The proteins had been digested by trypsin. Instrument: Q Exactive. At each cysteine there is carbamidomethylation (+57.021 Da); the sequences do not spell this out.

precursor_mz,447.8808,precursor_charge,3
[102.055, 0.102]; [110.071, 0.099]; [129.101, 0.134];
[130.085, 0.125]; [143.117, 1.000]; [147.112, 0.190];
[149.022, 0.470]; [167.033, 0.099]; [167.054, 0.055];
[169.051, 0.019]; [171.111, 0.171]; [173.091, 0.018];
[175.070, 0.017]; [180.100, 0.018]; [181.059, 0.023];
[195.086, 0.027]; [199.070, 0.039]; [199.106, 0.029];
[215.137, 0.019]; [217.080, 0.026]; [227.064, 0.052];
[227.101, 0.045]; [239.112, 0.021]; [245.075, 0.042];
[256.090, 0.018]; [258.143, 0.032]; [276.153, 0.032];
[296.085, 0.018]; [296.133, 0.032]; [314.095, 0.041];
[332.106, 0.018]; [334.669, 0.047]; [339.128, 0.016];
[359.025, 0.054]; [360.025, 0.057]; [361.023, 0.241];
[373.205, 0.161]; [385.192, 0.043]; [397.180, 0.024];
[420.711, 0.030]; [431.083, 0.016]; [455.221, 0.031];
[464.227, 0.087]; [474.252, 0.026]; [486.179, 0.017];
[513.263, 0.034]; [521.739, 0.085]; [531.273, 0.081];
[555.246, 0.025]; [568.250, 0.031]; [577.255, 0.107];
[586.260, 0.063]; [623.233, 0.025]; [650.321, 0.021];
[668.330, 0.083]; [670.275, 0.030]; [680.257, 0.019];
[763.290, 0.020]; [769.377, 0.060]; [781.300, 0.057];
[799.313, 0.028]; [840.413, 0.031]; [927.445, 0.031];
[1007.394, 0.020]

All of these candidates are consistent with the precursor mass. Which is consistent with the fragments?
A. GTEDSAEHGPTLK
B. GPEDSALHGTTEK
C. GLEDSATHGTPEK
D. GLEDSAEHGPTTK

(C)

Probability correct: 0.99
Fragment matches:
  147.112 y(1)
  276.153 y(2)
  373.205 y(3)
  474.252 y(4)
  531.273 y(5)
  668.330 y(6)
  334.669 y(6)²⁺
  769.377 y(7)
  385.192 y(7)²⁺
  840.413 y(8)
  420.711 y(8)²⁺
  927.445 y(9)
  464.227 y(9)²⁺
  521.739 y(10)²⁺
  586.260 y(11)²⁺
  171.111 b(2)
  129.101 y(1)-H2O
  130.085 y(1)-NH3
  258.143 y(2)-H2O
  513.263 y(5)-H2O
  650.321 y(6)-H2O
  455.221 y(9)-H2O²⁺
  577.255 y(11)-H2O²⁺
  143.117 a(2)
  173.091 int(AT)
  195.086 int(HG)
  199.106 int(TP)
  217.080 int(ED-CO)
  227.064 int(ED-H2O)
  227.101 int(PE)
  239.112 int(TH)
  245.075 int(ED)
  296.133 int(THG)
  314.095 int(EDS-H2O)
  332.106 int(EDS)
  397.180 int(SATH)
  102.055 imm E
  110.071 imm H